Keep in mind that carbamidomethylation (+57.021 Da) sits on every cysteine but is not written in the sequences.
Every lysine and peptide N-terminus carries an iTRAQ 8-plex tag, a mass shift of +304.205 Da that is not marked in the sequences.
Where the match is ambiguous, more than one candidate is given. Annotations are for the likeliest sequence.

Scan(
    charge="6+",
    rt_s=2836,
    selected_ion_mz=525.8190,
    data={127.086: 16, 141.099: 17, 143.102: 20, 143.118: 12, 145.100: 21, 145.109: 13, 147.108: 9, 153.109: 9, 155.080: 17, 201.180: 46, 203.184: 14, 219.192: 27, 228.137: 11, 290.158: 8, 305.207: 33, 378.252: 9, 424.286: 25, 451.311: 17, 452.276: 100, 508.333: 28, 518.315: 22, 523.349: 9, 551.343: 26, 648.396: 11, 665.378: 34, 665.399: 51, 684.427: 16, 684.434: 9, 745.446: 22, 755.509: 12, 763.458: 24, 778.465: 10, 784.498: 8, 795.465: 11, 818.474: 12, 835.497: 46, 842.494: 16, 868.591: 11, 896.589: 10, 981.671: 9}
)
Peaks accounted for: y1 = 451.311 | y2 = 508.333 | y5 = 763.458 | b1 = 452.276 | b2 = 551.343 | b3 = 665.399 | b4 = 778.465 | b5 = 835.497 | y4-H2O = 648.396 | y5-H2O = 745.446 | y6-H2O = 842.494 | b5-NH3 = 818.474 | a1 = 424.286 | a2 = 523.349 | GP-CO internal = 127.086 | GP internal = 155.080 | PPKG internal = 684.427 | cleaved tag = 305.207
Matches: {"FVNLGIEPPKGVLLFGPPGTGK": 0.90}
PTMs: only the fixed ones
Theoretical neutral mass: 3148.8781 Da
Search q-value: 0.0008
Protein: 26S proteasome regulatory subunit 7 (Psmc2, P46471)
Measured neutral mass: 3148.870 Da
Order not fixed by the main ion series: I6-P17, P18-T20

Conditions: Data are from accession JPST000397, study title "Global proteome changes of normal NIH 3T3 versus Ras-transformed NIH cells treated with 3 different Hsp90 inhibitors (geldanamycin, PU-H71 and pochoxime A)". The sample material stems from Mus musculus. Sample conditions: material: cultured fibroblast cells; time: 24 h treatment; medium: DMEM with 10% fetal bovine serum; mixed in run: normal NIH-3T3 and Ras-transformed NIH-3T3 cells treated with vehicle (DMSO), geldanamycin, PU-H71 or pochoxime A. Protein digestion was performed with trypsin. The instrument in this experiment was TripleTOF 5600.